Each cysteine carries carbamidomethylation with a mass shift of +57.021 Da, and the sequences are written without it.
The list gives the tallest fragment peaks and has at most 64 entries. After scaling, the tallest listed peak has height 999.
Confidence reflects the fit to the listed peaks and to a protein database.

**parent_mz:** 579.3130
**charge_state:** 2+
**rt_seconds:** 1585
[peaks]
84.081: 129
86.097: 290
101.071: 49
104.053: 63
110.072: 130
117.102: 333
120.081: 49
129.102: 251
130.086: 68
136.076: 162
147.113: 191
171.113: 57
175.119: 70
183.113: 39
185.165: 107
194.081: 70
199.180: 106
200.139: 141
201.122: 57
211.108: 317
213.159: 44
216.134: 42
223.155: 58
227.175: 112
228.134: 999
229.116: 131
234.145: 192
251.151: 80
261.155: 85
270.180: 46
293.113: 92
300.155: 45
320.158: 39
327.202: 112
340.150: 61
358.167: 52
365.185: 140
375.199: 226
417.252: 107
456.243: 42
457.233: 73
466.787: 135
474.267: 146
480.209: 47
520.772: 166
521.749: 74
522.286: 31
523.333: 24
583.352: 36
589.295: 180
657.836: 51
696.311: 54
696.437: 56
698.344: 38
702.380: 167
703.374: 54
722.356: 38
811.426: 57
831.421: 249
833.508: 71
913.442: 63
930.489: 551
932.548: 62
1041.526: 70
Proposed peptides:
1. VQVEIDVNNK | 99%
PTMs: none
Monoisotopic mass: 1156.6088 Da
Matched intensity: 56%
Cleavages seen: 8 of 9
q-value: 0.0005
Protein match: Major facilitator superfamily (MFS) profile domain-containing protein (PSYICH_LOCUS12549, A0A9P0GKI7)
Taxon: Psylliodes chrysocephalus
Precursor neutral mass: 1156.611 Da
Order not shown by the fragments: V1-Q2
Ion assignments: immonium K-NH3 = 84.081 | immonium L/I = 86.097 | immonium Q = 101.071 | y1-H2O = 129.102 | y1-NH3 = 130.086 | y1 = 147.113 | a2 = 200.139 | b2-NH3 = 211.108 | b2 = 228.134 | y2 = 261.155 | b3 = 327.202 | y3 = 375.199 | b4 = 456.243 | y4 = 474.267 | y9-H2O^2 = 520.772 | y5 = 589.295 | y6 = 702.380 | y7 = 831.421 | y8 = 930.489 | y9-NH3 = 1041.526

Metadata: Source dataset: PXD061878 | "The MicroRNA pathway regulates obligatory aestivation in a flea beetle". The sample was taken from Psylliodes chrysocephalus. Sample conditions: material: whole body, adult females (pool of 4). enzyme=trypsin. Mass spectrometer Q Exactive, fragmentation HCD.